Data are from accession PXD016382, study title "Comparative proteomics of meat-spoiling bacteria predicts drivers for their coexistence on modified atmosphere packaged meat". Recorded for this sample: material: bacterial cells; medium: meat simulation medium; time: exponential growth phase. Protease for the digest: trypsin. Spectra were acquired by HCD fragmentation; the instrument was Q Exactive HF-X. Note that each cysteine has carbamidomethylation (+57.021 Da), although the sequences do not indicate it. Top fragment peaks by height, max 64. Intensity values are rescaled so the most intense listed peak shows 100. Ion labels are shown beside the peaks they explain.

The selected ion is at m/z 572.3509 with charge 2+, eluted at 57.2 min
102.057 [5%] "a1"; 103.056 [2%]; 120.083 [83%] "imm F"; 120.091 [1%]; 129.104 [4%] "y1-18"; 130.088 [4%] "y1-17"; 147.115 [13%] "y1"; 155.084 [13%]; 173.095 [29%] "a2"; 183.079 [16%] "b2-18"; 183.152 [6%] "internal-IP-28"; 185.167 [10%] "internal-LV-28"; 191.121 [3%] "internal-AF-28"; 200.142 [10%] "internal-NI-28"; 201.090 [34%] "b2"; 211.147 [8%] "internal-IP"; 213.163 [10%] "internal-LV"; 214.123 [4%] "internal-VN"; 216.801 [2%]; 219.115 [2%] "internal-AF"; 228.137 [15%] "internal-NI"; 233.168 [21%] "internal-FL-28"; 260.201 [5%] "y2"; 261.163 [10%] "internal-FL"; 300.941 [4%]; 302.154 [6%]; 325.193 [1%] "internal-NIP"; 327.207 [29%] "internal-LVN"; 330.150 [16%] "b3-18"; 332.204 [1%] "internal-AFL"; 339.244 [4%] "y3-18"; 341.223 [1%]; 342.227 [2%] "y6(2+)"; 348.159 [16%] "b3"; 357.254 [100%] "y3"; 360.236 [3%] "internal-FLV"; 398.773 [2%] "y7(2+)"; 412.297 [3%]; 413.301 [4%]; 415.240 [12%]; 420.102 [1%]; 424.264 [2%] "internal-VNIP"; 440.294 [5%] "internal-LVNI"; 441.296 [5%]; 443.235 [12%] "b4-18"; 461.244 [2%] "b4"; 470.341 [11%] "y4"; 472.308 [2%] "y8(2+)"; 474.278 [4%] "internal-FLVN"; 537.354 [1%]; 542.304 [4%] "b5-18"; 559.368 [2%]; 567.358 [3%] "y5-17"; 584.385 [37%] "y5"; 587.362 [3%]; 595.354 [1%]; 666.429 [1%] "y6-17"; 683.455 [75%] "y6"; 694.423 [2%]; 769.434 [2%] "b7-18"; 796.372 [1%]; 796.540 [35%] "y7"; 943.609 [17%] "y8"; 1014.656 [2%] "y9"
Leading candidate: EAFLVNIPLK (high, 99%)
Modified residues: none
Precursor error: +15.1 ppm
Explained intensity: 91%
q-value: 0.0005
Protein: Sugar-phosphatase (CKN69_08845, A0A7Z8CZP3)
Position in protein: 129-138
Species: Carnobacterium divergens
Observed mass: 1142.687 Da
Order not fixed by the main ion series: none